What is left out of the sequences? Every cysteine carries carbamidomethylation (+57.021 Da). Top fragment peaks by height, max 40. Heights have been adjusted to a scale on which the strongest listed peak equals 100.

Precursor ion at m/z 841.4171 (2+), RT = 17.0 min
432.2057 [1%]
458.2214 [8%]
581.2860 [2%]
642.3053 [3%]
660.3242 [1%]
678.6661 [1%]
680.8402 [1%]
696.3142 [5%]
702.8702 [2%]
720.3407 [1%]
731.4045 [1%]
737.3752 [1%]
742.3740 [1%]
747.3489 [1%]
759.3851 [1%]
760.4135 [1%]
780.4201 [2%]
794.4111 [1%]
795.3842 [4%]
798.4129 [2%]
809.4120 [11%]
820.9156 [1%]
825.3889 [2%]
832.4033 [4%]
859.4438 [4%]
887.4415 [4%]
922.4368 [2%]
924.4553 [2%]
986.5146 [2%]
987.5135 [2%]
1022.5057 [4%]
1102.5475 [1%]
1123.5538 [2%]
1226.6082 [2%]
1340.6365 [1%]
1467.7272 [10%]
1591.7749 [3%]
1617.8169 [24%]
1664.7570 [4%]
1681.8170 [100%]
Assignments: 581.2860 = y4 | 696.3142 = y5 +D | 795.3842 = y6 +V | 1022.5057 = y8 +VQ | 1123.5538 = y9 +T | 1467.7272 = y12 +KDT | 458.2214 = b4 | 660.3242 = b6 +TT | 759.3851 = b7 +V | 887.4415 = b8 +Q | 986.5146 = b9 +V | 642.3053 = b6-H2O | 859.4438 = a8 | 809.4120 = p-CH4SO 2+ | 832.4033 = p-H2O 2+ | 1681.8170 = p | 987.5135 = b9 13C
Best candidate: VDKDTTVQVDMM[Oxidation]KR [50%]; else VDKDTTVQVDM[Oxidation]MKR [45%]
The site of the modification is ambiguous.

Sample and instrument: Digestion: trypsin. These spectra were measured on timsTOF Pro.